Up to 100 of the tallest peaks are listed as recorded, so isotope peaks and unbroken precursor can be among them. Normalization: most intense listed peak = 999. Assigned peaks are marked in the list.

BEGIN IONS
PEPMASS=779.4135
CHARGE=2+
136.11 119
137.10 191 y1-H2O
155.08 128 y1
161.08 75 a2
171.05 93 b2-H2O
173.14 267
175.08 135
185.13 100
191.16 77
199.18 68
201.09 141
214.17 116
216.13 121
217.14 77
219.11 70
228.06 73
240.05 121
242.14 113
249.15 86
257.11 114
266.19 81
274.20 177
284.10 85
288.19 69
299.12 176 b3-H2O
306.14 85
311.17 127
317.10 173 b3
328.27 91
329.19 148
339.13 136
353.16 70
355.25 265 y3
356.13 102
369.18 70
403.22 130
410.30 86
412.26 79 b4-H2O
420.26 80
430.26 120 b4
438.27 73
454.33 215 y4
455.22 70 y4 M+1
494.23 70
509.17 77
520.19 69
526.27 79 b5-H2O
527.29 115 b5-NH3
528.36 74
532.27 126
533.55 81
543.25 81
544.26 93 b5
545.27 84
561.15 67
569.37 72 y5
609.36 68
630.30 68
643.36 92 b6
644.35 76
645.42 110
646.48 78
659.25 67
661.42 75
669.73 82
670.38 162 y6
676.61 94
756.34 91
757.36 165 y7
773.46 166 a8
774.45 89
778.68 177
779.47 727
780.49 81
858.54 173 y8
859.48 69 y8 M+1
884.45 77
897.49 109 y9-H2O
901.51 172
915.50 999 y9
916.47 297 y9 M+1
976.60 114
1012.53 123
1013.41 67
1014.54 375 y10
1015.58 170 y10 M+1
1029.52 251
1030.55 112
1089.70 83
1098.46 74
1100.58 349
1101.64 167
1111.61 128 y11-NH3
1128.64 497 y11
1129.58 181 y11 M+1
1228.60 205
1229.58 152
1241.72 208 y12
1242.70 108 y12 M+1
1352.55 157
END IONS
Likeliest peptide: TSQLNVGTSTDVSLK(+8), probability 0.99
Theoretical neutral mass: 1556.8137 Da | Precursor error: -0.8 ppm | Bond coverage: 11 of 14 | Species: Homo sapiens | Measured neutral mass: 1556.812 Da

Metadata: Sample species: Homo sapiens. Instrument used: Orbitrap Fusion. The fragment scans are low resolution (about ±0.5 m/z).